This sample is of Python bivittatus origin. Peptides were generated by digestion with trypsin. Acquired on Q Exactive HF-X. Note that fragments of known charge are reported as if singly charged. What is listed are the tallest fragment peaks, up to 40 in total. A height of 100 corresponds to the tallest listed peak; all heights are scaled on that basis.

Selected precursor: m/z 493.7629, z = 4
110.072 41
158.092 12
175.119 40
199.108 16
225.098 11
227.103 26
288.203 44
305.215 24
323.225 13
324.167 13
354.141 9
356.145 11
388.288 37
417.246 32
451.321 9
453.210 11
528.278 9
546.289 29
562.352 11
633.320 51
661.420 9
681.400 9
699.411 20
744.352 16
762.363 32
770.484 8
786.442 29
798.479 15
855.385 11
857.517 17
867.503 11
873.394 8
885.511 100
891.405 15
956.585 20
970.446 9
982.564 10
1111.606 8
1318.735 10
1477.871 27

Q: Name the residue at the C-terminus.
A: Arginine, symbol R.

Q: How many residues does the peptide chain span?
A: 14 residues long.

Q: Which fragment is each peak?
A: imm H at 110.072, y1-17 at 158.092, y1 at 175.119, PE-28 internal at 199.108, SH internal at 225.098, PE internal at 227.103, y2 at 288.203, whole tag at 305.215, b3 at 324.167, SHE internal at 354.141, PEE internal at 356.145, y3 at 417.246, b4 at 453.210, y4-18 at 528.278, y4 at 546.289, EK(tmtpro) internal at 562.352, y5 at 633.320, EK(tmtpro)V internal at 661.420, HEK(tmtpro)-18 internal at 681.400, HEK(tmtpro) internal at 699.411, y6-18 at 744.352, y6 at 762.363, SHEK(tmtpro) internal at 786.442, HEK(tmtpro)V internal at 798.479, a5 at 857.517, b5-18 at 867.503, y7-18 at 873.394, b5 at 885.511, y7 at 891.405, y8-18 at 970.446

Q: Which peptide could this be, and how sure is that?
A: VSHEK(tmtpro)VPEESEELR, very strong